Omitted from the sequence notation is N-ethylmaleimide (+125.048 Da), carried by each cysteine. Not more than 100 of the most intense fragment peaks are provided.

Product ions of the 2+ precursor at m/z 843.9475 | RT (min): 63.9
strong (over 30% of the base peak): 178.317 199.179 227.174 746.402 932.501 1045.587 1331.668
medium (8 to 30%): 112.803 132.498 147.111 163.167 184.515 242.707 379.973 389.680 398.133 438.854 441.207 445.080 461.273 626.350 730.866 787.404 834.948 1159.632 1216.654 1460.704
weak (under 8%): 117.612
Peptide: LLEN[Deamidated]GNLSVDAVTNVK
Confidence in the match: 99%
Chemical formula: C72H123N19O27
Precursor mass error: -1.9 ppm
Explained intensity: 71%
Backbone bonds with an ion: 10 of 15
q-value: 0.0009
Observed mass: 1685.880 Da
Fragment matches: y1 (147.111), a2 (199.179), b2 (227.174), y4 (461.273), y14++ (730.866), y7 (746.402), y15++ (787.404), precursor-H2O++ (834.948), y9 (932.501), y10 (1045.587), y11 (1159.632), y12 (1216.654), y13 (1331.668), y14 (1460.704)

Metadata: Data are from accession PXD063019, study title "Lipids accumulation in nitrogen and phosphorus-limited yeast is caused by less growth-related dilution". The study covers Yarrowia lipolytica and Rhodotorula toruloides. Conditions of this sample: strain: IFO0880; material: cells; method: label-free data-dependent acquisition, Orbitrap Fusion Lumos. Digested with trypsin. Fragmentation method: HCD.